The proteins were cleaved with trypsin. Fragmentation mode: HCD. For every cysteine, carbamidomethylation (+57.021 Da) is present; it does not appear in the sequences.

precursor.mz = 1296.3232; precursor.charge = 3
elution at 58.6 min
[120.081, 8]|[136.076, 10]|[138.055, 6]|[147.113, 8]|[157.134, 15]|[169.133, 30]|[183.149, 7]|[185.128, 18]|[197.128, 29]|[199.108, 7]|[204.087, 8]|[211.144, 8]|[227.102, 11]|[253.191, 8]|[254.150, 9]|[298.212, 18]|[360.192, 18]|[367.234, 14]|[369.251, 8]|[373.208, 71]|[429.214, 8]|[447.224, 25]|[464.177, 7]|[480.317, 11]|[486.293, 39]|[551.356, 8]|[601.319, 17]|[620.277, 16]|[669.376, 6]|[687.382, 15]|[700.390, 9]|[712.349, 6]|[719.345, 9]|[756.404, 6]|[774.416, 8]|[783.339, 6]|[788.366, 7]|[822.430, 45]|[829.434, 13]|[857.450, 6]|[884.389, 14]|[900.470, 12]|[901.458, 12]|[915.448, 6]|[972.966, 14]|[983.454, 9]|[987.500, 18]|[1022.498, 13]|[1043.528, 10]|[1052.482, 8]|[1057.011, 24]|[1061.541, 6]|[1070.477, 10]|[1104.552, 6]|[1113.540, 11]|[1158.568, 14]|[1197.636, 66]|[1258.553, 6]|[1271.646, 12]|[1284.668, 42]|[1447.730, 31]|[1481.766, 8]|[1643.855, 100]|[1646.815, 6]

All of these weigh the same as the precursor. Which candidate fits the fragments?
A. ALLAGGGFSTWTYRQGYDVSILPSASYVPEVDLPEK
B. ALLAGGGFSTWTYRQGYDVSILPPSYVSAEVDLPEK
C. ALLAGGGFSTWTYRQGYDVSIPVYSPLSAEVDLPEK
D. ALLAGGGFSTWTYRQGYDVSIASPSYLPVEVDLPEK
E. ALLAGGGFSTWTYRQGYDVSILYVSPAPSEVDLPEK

C = ALLAGGGFSTWTYRQGYDVSIPVYSPLSAEVDLPEK. Matched b and y ions stand at 18 for A, 20 for B, 23 for C, 18 for D and 18 for E.

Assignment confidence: 0.99
Annotation:
ion	m/z
imm(F)	120.081
imm(Y)	136.076
y1	147.113
a2	157.134
internal PV-CO	169.133
internal IP-CO	183.149
b2	185.128
internal PV	197.128
internal PE-CO	199.108
internal IP	211.144
internal PE	227.102
b3	298.212
internal PVY	360.192
b4	369.251
y3	373.208
internal PVYS	447.224
internal QGYD	464.177
y4	486.293
y5	601.319
b8-H2O	669.376
b8	687.382
y6	700.390
b9-H2O	756.404
b9	774.416
y15^2	822.430
y7	829.434
b10-H2O	857.450
y8	900.470
b17^2	915.448
b18^2	972.966
y9	987.500
b19^2	1022.498
b11-H2O	1043.528
b20-H2O^2	1057.011
b11	1061.541
y11	1197.636
y12	1284.668
y13	1447.730
b14	1481.766
y15	1643.855